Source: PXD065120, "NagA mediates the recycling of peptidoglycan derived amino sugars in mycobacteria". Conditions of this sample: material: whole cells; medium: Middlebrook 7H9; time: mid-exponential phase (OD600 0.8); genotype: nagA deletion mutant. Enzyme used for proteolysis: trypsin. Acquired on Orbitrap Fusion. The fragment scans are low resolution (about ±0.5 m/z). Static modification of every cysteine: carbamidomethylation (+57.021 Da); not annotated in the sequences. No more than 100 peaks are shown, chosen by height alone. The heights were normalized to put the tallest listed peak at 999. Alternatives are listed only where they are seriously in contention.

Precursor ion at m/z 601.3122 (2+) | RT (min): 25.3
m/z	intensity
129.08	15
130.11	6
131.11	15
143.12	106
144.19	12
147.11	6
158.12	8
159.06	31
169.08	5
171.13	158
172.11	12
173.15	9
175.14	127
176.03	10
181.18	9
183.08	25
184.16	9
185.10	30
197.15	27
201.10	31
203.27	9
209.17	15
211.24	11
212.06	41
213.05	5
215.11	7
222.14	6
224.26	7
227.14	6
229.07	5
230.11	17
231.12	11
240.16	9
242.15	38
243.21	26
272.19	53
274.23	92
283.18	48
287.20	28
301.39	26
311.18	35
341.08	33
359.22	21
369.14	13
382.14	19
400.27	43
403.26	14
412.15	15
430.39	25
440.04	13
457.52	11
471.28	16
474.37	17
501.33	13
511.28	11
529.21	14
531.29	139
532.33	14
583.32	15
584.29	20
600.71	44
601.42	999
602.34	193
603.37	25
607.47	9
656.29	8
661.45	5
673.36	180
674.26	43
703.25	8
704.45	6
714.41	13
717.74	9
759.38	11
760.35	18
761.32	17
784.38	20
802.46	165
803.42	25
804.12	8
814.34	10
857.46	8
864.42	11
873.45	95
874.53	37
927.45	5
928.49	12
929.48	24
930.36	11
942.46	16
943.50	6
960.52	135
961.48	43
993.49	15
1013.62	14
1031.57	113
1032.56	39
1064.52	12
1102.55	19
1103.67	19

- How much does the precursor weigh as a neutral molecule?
  That works out to 1200.610 Da: (m/z − 1.00728) × 2.

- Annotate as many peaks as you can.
  m/z 143.12: a2
m/z 158.12: y1-NH3
m/z 171.13: b2
m/z 175.14: y1
m/z 224.26: b3-H2O
m/z 242.15: b3
m/z 274.23: y2
m/z 311.18: b4-H2O
m/z 382.14: b5-H2O
m/z 400.27: b5
m/z 403.26: y3
m/z 474.37: y4
m/z 501.33: a6
m/z 511.28: b6-H2O
m/z 529.21: b6
m/z 531.29: y5
m/z 532.33: y5 13C
m/z 656.29: y7-NH3
m/z 673.36: y7
m/z 674.26: y7 13C
m/z 784.38: y8-H2O
m/z 802.46: y8
m/z 803.42: y8 13C
m/z 873.45: y9
m/z 874.53: y9 13C
m/z 928.49: b11
m/z 942.46: y10-H2O
m/z 960.52: y10
m/z 961.48: y10 13C
m/z 1031.57: y11
m/z 1032.56: y11 13C
m/z 1102.55: y12

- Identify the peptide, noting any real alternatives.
  VAASAEAAGAEVR
Estimated confidence: secure
Competing matches: none close

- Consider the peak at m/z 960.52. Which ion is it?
  Peak m/z 960.52 -> y10: the last 10 residues (SAEAAGAEVR), charge 1+.

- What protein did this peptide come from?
  Flavodoxin/nitric oxide synthase (MSMEI_2315, I7FB67), residues 26 to 38.